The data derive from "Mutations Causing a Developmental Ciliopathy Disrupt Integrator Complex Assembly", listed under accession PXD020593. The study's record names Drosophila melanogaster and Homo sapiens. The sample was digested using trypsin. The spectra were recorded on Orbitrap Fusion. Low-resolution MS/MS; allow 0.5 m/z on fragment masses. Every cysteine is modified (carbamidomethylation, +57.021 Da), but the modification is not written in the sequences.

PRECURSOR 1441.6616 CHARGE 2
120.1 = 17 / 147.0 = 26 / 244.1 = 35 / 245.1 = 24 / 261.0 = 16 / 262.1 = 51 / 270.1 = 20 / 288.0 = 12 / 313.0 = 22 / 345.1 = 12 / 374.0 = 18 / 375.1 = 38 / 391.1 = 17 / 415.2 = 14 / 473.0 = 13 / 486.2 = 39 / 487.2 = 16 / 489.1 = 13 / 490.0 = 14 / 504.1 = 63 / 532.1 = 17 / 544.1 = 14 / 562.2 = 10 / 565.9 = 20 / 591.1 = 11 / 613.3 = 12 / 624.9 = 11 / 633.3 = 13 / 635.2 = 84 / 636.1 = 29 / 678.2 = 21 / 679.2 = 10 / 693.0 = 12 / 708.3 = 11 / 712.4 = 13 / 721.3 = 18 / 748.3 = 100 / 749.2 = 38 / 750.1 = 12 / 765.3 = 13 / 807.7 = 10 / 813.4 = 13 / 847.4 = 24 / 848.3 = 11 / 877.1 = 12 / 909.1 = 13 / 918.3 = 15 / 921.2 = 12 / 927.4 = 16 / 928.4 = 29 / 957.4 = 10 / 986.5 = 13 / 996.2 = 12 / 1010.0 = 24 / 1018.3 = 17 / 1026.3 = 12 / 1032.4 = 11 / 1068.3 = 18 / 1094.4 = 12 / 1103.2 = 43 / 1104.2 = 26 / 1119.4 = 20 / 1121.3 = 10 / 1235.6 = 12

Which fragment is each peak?
- y(1) +K, 147.0
- y(2) +D, 262.1
- y(3) +L, 375.1
- y(4) +E, 504.1
- y(5) +M, 635.2
- y(6) +L, 748.3
- y(7) +V, 847.4
- y(8) +A, 918.3
- y(9) +N, 1032.4
- y(10) +S, 1119.4
- y(19)(2+), 1103.2
- b(3) +VST, 288.0
- b(6) +FNE, 678.2
- b(7) +S, 765.3
- y(2)-H2O, 244.1
- b(3)-H2O, 270.1
- imm(F), 120.1
- y(5) M+1, 636.1
- b(6) M+1, 679.2
- y(6) M+1, 749.2
- y(7) M+1, 848.3

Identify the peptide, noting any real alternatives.
VSTFNESFLNENEHDSNAVLMELDK
Conf.: 99%
Lower-ranked matches: none found